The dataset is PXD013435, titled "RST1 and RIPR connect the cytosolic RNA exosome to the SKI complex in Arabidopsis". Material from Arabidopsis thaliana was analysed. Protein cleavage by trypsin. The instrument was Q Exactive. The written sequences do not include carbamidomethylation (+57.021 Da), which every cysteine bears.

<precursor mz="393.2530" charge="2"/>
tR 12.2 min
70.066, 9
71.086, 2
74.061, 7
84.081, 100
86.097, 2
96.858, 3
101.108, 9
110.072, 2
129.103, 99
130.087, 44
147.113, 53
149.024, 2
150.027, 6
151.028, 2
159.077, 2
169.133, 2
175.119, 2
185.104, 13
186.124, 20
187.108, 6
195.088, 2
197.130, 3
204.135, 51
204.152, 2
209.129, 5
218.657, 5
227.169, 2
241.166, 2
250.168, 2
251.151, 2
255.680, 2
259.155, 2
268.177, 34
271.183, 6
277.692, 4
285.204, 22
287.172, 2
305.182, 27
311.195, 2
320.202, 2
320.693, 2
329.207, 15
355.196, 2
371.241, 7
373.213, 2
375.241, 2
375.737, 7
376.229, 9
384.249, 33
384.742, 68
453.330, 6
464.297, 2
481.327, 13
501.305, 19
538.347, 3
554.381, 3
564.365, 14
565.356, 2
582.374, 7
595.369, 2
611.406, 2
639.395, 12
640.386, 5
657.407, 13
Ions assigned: y_1 = 147.113; y_2 = 204.135; y_3 = 305.182; y_5 = 501.305; y_6 = 657.407; y_6 2+ = 329.207; b_2 = 285.204; b_4 = 481.327; b_4 2+ = 241.166; b_5 = 582.374; b_6 = 639.395; b_6 2+ = 320.202; y_1-H2O = 129.103; y_1-NH3 = 130.087; y_2-H2O = 186.124; y_2-NH3 = 187.108; y_3-H2O = 287.172; y_6-NH3 2+ = 320.693; b_2-NH3 = 268.177; b_4-NH3 = 464.297; b_5-H2O = 564.365; b_6-H2O 2+ = 311.195; a_1 = 101.108; a_4 = 453.330; a_5 = 554.381; parent-H2O 2+ = 384.249; parent-NH3 2+ = 384.742; int. TG = 159.077; int. PV-CO = 169.133; int. PV = 197.130; int. PVTG = 355.196; imm. P = 70.066; imm. T = 74.061; imm. K-NH3 = 84.081
Top hit: KRPVTGK (99%)
Elemental formula: C34H64N12O9
Intensity explained: 87%
Bonds covered: 5 of 6
Protein match: NAD(P)H-quinone oxidoreductase subunit H, chloroplastic (ndhH, P56753)
Observed mass: 784.491 Da